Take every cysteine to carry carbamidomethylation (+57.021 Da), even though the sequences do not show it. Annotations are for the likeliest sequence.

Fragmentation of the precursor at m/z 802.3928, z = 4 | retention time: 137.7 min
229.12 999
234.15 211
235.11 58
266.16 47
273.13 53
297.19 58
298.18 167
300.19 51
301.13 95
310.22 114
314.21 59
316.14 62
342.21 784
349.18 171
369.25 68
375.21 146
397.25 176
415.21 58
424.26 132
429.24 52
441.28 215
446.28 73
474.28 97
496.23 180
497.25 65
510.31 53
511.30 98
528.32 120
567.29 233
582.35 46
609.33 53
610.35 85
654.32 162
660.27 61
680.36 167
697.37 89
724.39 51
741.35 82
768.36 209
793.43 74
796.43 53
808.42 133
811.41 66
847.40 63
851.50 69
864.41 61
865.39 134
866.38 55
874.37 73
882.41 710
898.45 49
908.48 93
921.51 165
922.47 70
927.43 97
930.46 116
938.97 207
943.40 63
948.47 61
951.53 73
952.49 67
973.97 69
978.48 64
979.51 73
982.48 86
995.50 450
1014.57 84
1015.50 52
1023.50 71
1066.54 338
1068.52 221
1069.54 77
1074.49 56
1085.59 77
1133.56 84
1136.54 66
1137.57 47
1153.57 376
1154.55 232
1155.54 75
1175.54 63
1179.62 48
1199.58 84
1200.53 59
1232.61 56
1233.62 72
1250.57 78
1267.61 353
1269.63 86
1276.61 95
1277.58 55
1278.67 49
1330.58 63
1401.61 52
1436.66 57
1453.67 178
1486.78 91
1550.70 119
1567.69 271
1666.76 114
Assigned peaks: y5 (567.29) | y6 (680.36) | y8 (908.48) | y9 (1068.52) | y11 (1330.58) | y12 (1401.61) | b9 (851.50) | b10 (1014.57) | b11 (1085.59) | b19^2 (938.97) | b19-NH3^2 (930.46) | b20-H2O^2 (995.50)
Putative peptide: KPVIAAVN[Deamidated]GYAFGGGCELAMMCDIIYAGEK, probability 0.75; or another sequence or form, probability 0.25
Neutral mass: 3205.542 Da

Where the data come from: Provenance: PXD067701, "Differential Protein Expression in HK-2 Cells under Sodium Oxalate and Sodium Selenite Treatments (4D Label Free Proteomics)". Sampled organism(s): Homo sapiens. Recorded for this sample: strain: HK-2; material: cells. Peptides were generated by digestion with trypsin. Fragment spectra were generated by HCD and measured on Q Exactive.